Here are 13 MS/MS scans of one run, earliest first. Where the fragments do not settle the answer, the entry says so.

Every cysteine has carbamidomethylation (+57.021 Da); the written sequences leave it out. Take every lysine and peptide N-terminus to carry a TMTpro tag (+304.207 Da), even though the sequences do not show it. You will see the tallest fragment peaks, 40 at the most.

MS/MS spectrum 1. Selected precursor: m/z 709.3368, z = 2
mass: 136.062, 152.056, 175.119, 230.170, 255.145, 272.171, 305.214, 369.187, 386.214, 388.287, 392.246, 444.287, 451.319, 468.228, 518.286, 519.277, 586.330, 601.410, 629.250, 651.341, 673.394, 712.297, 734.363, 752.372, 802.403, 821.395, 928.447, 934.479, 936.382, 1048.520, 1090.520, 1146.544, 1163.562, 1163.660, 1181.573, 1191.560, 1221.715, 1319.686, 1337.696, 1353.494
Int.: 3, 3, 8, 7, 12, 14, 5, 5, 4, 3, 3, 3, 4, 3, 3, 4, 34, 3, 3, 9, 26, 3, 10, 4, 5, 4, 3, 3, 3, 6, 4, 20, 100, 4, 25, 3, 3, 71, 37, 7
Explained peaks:
ion	m/z
y1	175.119
y2-NH3	255.145
y2	272.171
tag ion	305.214
y3-NH3	369.187
y3	386.214
b1	392.246
b3-H3PO4	518.286
y5	586.330
b5-H3PO4	734.363
y7	802.403
b6-H3PO4	821.395
y9-H3PO4	928.447
b7-H3PO4	934.479
b8-H3PO4	1048.520
Interpretation: SGS[Phospho]TDSLNPR [95%]
Mods: phosphorylation on S3; Measured neutral mass: 1416.659 Da

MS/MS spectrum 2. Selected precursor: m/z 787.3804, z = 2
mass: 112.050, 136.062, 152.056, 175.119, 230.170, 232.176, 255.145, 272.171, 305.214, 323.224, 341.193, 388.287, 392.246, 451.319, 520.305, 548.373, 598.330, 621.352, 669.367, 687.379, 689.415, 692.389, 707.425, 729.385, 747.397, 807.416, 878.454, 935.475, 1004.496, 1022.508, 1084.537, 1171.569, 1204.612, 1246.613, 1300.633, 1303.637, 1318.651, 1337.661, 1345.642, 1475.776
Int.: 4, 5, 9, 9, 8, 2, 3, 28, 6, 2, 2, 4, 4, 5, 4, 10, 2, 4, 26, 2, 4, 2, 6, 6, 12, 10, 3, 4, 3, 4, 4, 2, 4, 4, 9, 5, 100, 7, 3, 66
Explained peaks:
ion	m/z
y1	175.119
y2-NH3	255.145
y2	272.171
tag ion	305.214
y3-H3PO4	341.193
b1	392.246
b3	520.305
y6-H3PO4	598.330
b4	621.352
y7-H3PO4	669.367
b5	692.389
b6	807.416
b7	878.454
b8	935.475
b9-H2O	1004.496
b9	1022.508
y12-H3PO4	1084.537
b11-H3PO4	1204.612
Interpretation: SGATADAGSIS[Phospho]PR [99%]
Mods: phosphorylation on S11; Measured neutral mass: 1572.746 Da

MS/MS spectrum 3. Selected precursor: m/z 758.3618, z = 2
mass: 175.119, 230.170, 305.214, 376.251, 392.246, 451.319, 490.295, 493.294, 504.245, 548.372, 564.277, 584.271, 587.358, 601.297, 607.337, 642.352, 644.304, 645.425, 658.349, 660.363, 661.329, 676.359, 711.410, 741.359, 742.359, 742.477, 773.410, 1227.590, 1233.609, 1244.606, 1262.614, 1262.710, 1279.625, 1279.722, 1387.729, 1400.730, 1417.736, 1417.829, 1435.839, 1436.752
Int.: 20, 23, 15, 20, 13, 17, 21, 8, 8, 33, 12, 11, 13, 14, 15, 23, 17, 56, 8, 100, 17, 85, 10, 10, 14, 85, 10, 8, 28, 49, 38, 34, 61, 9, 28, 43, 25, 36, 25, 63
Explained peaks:
ion	m/z
y1	175.119
tag ion	305.214
b1	376.251
b2	490.295
y4	564.277
y5-NH3	644.304
b4-H3PO4	660.363
y5	661.329
y6-NH3	741.359
Interpretation: ANST[Phospho]PPPYER [60%] / ANS[Phospho]TPPPYER [35%]
Measured neutral mass: 1514.709 Da

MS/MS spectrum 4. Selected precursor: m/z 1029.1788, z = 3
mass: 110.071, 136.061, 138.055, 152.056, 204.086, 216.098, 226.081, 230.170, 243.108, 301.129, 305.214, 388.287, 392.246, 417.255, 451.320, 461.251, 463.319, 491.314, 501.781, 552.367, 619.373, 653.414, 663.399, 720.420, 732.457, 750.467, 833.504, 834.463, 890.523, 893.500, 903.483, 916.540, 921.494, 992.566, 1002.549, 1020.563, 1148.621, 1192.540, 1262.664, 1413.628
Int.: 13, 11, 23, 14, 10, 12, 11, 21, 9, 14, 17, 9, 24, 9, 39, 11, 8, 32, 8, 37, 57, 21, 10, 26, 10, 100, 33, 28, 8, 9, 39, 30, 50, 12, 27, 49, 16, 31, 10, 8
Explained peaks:
ion	m/z
internal TN	216.098
internal QN	243.108
tag ion	305.214
b1	392.246
y5-H3PO4^2	417.255
y1	451.320
a2	463.319
b2	491.314
y2	552.367
b3	619.373
y3	653.414
b4	720.420
y4-H2O	732.457
y4	750.467
y5-H3PO4	833.504
b5	834.463
a6	893.500
b6-H2O	903.483
b6	921.494
a7	992.566
b7-H2O	1002.549
b7	1020.563
b8	1148.621
b9	1262.664
Interpretation: SVQTNSVQNQGSSSQNTTT[Phospho]PTTK with an M+2 precursor [98%]
Mods: phosphorylation on T19; Measured neutral mass: 3084.515 Da (M+2 peak)

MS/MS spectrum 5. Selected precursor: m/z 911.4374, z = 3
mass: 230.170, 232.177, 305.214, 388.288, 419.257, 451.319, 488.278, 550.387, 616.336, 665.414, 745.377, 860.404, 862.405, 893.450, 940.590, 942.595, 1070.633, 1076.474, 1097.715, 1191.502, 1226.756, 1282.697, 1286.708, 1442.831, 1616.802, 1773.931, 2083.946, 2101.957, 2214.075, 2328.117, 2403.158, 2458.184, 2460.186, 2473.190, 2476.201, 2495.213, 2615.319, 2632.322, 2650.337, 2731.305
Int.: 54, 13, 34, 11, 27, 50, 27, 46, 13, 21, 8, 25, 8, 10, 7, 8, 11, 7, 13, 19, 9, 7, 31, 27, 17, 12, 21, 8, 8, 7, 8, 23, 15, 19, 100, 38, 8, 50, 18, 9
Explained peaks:
ion	m/z
tag ion	305.214
b1	419.257
y1	451.319
b2-H3PO4	488.278
y2	550.387
b3-H3PO4	616.336
y3	665.414
b4-H3PO4	745.377
b5-H3PO4	860.404
b7-H3PO4	1076.474
y4	1097.715
b8-H3PO4	1191.502
y5	1226.756
y7	1442.831
y10	1773.931
b13-H3PO4	2083.946
parent	2731.305
Interpretation: NS[Phospho]QEDSEDSEEKDVK with an M+1 precursor [90%]
Mods: phosphorylation on S2; Measured neutral mass: 2731.290 Da (M+1 peak)

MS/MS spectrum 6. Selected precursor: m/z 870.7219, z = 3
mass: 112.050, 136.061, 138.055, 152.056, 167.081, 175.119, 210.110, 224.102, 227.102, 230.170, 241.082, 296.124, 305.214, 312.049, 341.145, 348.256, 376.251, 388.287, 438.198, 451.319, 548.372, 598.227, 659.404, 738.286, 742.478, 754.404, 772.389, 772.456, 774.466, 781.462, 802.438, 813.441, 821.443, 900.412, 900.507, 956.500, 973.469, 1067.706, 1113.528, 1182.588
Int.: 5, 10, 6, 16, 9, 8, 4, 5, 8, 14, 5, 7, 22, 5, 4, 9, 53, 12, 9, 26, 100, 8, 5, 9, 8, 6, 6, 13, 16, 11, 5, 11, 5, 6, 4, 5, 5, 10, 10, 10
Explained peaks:
ion	m/z
internal PE	227.102
tag ion	305.214
internal PQD	341.145
a1	348.256
b1	376.251
internal PPQD	438.198
y1	451.319
y2	548.372
internal PPQDC	598.227
y3-H2O	659.404
y4	774.466
b5	813.441
y6-H3PO4	900.507
b6	973.469
b8-H3PO4	1113.528
Interpretation: APPQDCAS[Phospho]PESSGS[Phospho]PEPK with an M+1 precursor [65%] / APPQDCASPESS[Phospho]GS[Phospho]PEPK with an M+1 precursor [5%] / APPQDCASPES[Phospho]SGS[Phospho]PEPK with an M+1 precursor [5%] / anything else [25%]
Measured neutral mass: 2609.144 Da (M+1 peak)

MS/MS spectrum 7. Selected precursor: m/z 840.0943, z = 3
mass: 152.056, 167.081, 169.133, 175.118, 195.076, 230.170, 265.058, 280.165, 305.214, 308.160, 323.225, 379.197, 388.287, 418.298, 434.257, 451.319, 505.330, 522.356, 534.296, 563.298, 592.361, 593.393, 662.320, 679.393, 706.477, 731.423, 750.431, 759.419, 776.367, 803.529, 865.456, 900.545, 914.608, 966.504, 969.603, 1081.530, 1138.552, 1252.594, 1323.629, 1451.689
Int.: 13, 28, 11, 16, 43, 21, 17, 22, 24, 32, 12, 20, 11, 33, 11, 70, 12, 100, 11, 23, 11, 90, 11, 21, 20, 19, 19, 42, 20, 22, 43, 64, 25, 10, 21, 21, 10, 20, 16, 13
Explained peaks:
ion	m/z
internal PS[Phospho]	265.058
tag ion	305.214
b1	418.298
y1	451.319
b2	505.330
y2	522.356
y7^2	534.296
b3	592.361
y3	593.393
b4	679.393
y4	706.477
b5	750.431
y5	803.529
b6	865.456
b7	966.504
y7-H3PO4	969.603
b8	1081.530
b9	1138.552
b10	1252.594
b11	1323.629
b12	1451.689
Interpretation: LSSSADTN[Deamidated]GNAQPS[Phospho]PLAAK [90%]
Mods: deamidation on N8 and phosphorylation on S14; Measured neutral mass: 2517.261 Da

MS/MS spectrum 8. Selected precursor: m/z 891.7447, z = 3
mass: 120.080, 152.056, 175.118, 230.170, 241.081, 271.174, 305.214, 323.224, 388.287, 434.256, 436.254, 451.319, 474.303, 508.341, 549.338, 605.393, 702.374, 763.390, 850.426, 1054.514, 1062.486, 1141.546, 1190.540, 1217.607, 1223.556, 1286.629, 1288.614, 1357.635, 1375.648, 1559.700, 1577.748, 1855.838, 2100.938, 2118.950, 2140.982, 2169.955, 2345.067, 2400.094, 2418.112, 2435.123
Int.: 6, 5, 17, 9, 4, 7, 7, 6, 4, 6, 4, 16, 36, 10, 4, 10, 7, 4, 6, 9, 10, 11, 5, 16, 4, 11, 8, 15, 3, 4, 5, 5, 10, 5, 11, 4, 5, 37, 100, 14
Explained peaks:
ion	m/z
F immonium	120.080
y1	175.118
y2-NH3	271.174
tag ion	305.214
b1	434.256
y4	474.303
b3-NH3	702.374
y7	763.390
y8	850.426
y10	1054.514
y11	1141.546
b8	1217.607
b9-H3PO4	1286.629
y12	1288.614
y13-H3PO4	1357.635
y15-H3PO4	1559.700
b12-H3PO4	1577.748
y18-H3PO4	1855.838
b17-H3PO4	2100.938
y20-H3PO4	2140.982
Interpretation: EERPAQSDS[Phospho]FSGFSSSDSVLR with an M+1 precursor [95%]
Mods: phosphorylation on S9; Measured neutral mass: 2672.212 Da (M+1 peak)

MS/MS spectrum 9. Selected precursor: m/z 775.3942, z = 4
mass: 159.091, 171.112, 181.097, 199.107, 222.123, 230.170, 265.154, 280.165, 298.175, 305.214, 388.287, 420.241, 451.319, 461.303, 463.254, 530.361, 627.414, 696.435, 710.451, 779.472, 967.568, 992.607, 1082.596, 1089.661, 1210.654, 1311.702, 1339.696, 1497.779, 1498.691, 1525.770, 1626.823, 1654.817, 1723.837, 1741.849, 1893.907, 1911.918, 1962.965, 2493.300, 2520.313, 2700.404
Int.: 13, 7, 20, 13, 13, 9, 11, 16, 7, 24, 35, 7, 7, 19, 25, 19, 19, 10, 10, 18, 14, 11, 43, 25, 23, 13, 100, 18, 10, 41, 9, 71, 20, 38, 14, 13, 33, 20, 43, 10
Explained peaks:
ion	m/z
W immonium	159.091
internal PT-CO	171.112
internal PT-H2O	181.097
internal PT	199.107
y2	265.154
internal PTV-H2O	280.165
internal PTV	298.175
tag ion	305.214
b1	420.241
y4	463.254
internal PK	530.361
internal PPK	627.414
b3	967.568
y6	992.607
b4	1082.596
y7	1089.661
b5	1210.654
a6	1311.702
b6	1339.696
a7	1497.779
b7	1525.770
a8	1626.823
b8	1654.817
b9-H2O	1723.837
b9	1741.849
b11-H3PO4	1911.918
Interpretation: DKDDQEWESTS[Phospho]PPKPTVF [90%] / DKDDQEWEST[Phospho]SPPKPTVF [5%]
Mods: phosphorylation on S11; Measured neutral mass: 3097.548 Da

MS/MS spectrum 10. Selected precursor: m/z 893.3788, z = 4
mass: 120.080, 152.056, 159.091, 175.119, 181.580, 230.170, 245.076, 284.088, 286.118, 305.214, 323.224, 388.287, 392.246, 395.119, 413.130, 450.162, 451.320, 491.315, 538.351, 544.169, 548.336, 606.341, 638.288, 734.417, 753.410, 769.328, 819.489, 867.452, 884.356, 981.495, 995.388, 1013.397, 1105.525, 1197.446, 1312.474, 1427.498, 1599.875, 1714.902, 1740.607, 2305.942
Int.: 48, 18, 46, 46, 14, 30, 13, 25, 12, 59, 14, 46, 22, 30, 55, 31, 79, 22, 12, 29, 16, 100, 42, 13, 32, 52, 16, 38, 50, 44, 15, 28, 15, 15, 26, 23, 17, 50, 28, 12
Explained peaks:
ion	m/z
F immonium	120.080
W immonium	159.091
y1	175.119
internal ED	245.076
tag ion	305.214
b1	392.246
b2	491.315
internal KD	548.336
b3	606.341
y5	638.288
internal WKD	734.417
b4	753.410
y6	769.328
b5	867.452
y7	884.356
b6	981.495
y8-H2O	995.388
y8	1013.397
y10-H3PO4	1197.446
y11-H3PO4	1312.474
y12-H3PO4	1427.498
b8	1599.875
b9	1714.902
y16-H3PO4	2305.942
Interpretation: SVDFNNWKDW[Oxidation]EDDS[Phospho]DEDMSNFDR [99%]
Mods: oxidation on W10 and phosphorylation on S14; Measured neutral mass: 3569.486 Da

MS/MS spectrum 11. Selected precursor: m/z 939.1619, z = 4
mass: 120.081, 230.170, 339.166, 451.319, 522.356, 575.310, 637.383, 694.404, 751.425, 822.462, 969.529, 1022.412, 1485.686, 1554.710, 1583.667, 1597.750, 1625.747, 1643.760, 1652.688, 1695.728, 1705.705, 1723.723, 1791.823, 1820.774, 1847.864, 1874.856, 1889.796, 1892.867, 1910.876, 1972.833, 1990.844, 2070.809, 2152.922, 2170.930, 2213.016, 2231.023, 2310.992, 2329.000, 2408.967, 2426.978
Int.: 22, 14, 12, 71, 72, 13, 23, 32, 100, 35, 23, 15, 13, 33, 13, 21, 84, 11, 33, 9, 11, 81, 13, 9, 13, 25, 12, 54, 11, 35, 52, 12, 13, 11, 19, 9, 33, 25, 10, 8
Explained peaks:
ion	m/z
F immonium	120.081
y1	451.319
y2	522.356
b3-H3PO4	575.310
y3	637.383
y4	694.404
y5	751.425
y6	822.462
y7	969.529
b6	1022.412
b10-H3PO4	1485.686
b10	1583.667
b11-H3PO4	1652.688
b12-H3PO4	1723.723
b13-H3PO4	1820.774
Interpretation: SNS[Phospho]FSDEREFS[Phospho]APST[Phospho]PTGTLEFAGGDAK [15%] / S[Phospho]NSFSDEREFS[Phospho]APST[Phospho]PTGTLEFAGGDAK [10%] / SNS[Phospho]FSDEREFSAPS[Phospho]T[Phospho]PTGTLEFAGGDAK [10%] / SNS[Phospho]FSDEREFS[Phospho]APS[Phospho]TPTGTLEFAGGDAK [5%] / anything else [60%]
Measured neutral mass: 3752.618 Da

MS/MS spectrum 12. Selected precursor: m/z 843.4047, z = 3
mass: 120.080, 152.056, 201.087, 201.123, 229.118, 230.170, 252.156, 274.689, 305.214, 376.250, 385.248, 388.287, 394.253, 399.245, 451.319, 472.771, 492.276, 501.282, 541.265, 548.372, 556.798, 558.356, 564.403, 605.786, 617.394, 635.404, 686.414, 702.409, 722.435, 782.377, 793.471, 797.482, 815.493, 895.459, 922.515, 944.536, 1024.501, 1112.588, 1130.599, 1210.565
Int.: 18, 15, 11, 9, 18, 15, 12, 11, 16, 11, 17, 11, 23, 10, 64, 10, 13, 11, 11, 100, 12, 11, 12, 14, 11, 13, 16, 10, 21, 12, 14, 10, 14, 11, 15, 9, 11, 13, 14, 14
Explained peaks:
ion	m/z
F immonium	120.080
y2^2	274.689
tag ion	305.214
y1	451.319
y2	548.372
b5	895.459
b8	1210.565
Interpretation: CTSIEADEGFMM[Oxidation]GACPK [20%] / CTSIEADEGFM[Oxidation]MGACPK [15%] / anything else [65%]
Measured neutral mass: 2527.192 Da

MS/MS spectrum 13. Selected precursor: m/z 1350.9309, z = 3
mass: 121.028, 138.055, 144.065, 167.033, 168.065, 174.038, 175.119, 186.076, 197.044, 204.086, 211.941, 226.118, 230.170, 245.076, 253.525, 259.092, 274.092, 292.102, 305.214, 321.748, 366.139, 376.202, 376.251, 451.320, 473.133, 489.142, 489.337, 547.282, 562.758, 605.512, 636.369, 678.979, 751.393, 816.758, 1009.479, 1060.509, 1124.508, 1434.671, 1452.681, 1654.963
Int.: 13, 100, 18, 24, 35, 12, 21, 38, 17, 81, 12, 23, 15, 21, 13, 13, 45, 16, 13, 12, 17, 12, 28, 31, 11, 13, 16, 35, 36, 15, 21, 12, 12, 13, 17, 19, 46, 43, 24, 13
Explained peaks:
ion	m/z
y1	175.119
tag ion	305.214
b1	376.251
internal DEED	489.142
b2	489.337
y5	547.282
b3	636.369
b4	751.393
b6	1009.479
b7-CH4SO	1060.509
b7	1124.508
y13-H3PO4	1434.671
Interpretation: ALM[Oxidation]DEEDMEDVVDADEYLIPQQGFFNS[Phospho]PSTSR with an M+2 precursor [85%] / anything else [15%]
Mods: oxidation on M3 and phosphorylation on S27; Measured neutral mass: 4049.771 Da (M+2 peak)

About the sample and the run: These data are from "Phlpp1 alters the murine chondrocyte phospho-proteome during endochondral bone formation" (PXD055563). Source organism: Mus musculus. Experimental condition: material: chondrocytes; extract: phosphopeptide enriched (Fe-NTA); fraction: 08. Digested with trypsin. Instrument | Orbitrap Fusion Lumos.